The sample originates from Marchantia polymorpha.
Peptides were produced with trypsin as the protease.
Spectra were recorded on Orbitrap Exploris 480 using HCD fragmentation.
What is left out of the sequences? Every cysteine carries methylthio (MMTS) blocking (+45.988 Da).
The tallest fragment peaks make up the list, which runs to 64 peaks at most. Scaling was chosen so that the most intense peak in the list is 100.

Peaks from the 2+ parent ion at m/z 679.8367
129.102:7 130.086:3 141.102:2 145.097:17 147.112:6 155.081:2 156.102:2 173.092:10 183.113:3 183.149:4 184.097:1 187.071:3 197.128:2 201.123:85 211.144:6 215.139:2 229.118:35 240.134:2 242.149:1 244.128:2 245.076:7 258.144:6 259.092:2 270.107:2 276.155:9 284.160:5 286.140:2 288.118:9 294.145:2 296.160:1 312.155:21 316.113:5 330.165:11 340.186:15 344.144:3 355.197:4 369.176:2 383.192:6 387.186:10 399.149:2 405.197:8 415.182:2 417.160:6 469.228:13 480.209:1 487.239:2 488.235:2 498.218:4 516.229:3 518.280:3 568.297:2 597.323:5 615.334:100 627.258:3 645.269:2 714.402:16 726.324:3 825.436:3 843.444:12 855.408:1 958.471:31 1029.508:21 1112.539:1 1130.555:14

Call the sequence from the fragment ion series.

The 2+ precursor at m/z 679.8367 corresponds to a neutral mass of 1357.659 Da.

Series: y; read from: C-terminus; start: water plus a proton (19.018):
y1 147.112: +128.094 = K
y2 276.155: +129.043 = E
y3 405.197: +129.042 = E
y4 518.280: +113.083 = L/I
y5 615.334: +97.054 = P
y6 714.402: +99.068 = V
y7 843.444: +129.042 = E
y8 958.471: +115.027 = D
y9 1029.508: +71.037 = A
y10 1130.555: +101.047 = T
End of the y ladder to MH+: 228.11 = tentatively D + L/I, or E + V, or M + P, order unknown

b series | from N-terminus | start H+ (1.007):
b2 229.118: +228.111 = tentatively D + L/I, or E + V, or M + P, order unknown
b3 330.165: +101.047 = T
b 516.229: +186.064 = tentatively W, or A + D, or E + G, order unknown
b 645.269: +129.040 = E

Sequence with mass gaps: [228.111 Da]TADEVPLEEK. Leu and Ile weigh the same, so both are written L.

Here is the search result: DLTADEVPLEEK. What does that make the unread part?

- DL: calculated 228.111, observed 228.111
Its calculated mass is 1357.661 Da, and the precursor gives 1357.659.

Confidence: almost certain, 99%
Fragment annotation:
147.11	y1
276.16	y2
405.20	y3
518.28	y4
615.33	y5
714.40	y6
843.44	y7
958.47	y8
1029.51	y9
1130.56	y10
229.12	b2
330.17	b3
516.23	b5
645.27	b6
129.10	y1-H2O
130.09	y1-NH3
258.14	y2-H2O
387.19	y3-H2O
597.32	y5-H2O
825.44	y7-H2O
1112.54	y10-H2O
312.16	b3-H2O
383.19	b4-H2O
498.22	b5-H2O
627.26	b6-H2O
726.32	b7-H2O
201.12	a2
488.24	a5
145.10	int TA-CO
155.08	int TA-H2O
173.09	int TA
183.15	int PL-CO
187.07	int AD
197.13	int VP
211.14	int PL
215.14	int LT
245.08	int DE
259.09	int EE
270.11	int TAD-H2O
288.12	int TAD
316.11	int ADE
340.19	int PLE
344.14	int DEV
415.18	int ADEV
417.16	int TADE
469.23	int PLEE